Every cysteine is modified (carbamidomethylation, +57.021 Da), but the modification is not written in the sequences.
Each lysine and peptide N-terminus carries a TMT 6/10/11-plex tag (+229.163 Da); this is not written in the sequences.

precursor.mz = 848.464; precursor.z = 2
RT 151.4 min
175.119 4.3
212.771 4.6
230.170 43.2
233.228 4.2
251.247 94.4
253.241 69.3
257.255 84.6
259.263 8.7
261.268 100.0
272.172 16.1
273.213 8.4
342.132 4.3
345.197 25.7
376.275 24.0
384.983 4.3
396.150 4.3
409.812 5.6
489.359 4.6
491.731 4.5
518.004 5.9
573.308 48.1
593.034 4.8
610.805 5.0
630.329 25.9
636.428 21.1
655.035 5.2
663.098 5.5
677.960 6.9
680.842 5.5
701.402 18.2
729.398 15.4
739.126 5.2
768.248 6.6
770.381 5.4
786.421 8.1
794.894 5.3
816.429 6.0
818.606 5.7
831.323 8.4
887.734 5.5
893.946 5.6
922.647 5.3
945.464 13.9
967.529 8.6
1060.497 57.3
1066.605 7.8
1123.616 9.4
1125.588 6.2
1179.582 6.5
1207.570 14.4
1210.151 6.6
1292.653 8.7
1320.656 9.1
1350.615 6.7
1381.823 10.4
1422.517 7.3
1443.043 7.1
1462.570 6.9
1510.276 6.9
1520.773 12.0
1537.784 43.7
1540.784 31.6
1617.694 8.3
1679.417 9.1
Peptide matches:
  DLDGVSEDFIK - 99%
PTMs: only the fixed ones
Monoisotopic mass: 1694.9133 Da
Explained intensity: 34%
Cleavages seen: 9 of 10
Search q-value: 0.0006
Organism: Mytilus galloprovincialis
Neutral mass: 1694.913 Da
Peak annotations: y1 = 376.28, y2 = 489.36, y3 = 636.43, y6 = 967.53, y7 = 1066.61, y8 = 1123.62, b1 = 345.20, b3 = 573.31, b4 = 630.33, b5 = 729.40, b6 = 816.43, b7 = 945.46, b8 = 1060.50, b9 = 1207.57, b10 = 1320.66, a5 = 701.40, a10 = 1292.65, intact tag = 230.17

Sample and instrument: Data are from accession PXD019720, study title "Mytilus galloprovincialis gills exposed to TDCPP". The origin of the sample is Mytilus galloprovincialis. The sample: run type: fraction series; material: gills; mixed conditions: control, solvent control (acetone) and TDCPP 10 µg/L at 7 and 28 days; extract: high pH reversed-phase peptide fraction; fraction: fraction 3. Peptides were produced with trypsin as the protease. The instrument in this experiment was LTQ Orbitrap Elite.